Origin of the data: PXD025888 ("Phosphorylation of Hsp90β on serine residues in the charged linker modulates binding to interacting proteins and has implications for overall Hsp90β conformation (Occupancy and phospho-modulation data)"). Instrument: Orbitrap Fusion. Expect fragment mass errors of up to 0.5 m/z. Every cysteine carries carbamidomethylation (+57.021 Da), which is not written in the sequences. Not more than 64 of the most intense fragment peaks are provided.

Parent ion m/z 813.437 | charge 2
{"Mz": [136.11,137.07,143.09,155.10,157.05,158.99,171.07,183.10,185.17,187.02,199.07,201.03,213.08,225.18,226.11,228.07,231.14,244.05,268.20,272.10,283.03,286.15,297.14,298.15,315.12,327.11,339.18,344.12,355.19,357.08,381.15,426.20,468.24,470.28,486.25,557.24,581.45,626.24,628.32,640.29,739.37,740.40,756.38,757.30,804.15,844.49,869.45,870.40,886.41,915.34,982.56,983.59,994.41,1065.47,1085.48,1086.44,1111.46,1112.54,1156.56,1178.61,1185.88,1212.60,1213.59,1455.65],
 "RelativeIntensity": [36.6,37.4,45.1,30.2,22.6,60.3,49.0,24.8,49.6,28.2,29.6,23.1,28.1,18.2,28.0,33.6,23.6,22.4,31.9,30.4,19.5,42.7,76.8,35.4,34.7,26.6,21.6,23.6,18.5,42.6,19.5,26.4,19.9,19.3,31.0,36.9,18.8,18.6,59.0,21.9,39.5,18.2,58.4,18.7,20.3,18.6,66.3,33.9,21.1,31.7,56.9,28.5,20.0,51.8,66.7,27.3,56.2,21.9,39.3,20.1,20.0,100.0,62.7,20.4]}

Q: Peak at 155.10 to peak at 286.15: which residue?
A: The residue mass of methionine (M) is 131.04, which matches the gap of 131.05.

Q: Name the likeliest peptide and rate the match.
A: VAGSVTELIQAAEAMK[Label:13C(6)15N(2)] [99%]

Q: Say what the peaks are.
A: 137.07 [y(1)-H2O], 143.09 [a(2)], 155.10 [y(1)], 171.07 [b(2)], 228.07 [b(3)], 268.20 [y(2)-H2O], 286.15 [y(2)], 297.14 [b(4)-H2O], 315.12 [b(4)], 339.18 [y(3)-H2O], 357.08 [y(3)], 426.20 [y(8)-H2O 2+], 468.24 [y(4)-H2O], 486.25 [y(4)], 557.24 [y(5)], 626.24 [b(7)-H2O], 628.32 [y(6)], 739.37 [b(8)-H2O], 740.40 [b(8)-H2O 13C], 756.38 [y(7)], 869.45 [y(8)], 982.56 [y(9)], 983.59 [y(9) 13C], 1111.46 [y(10)], 1112.54 [y(10) 13C], 1212.60 [y(11)], 1213.59 [y(11) 13C], 1455.65 [y(14)]

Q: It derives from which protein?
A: Talin-1 (TLN1, Q9Y490), residues 2276 to 2291.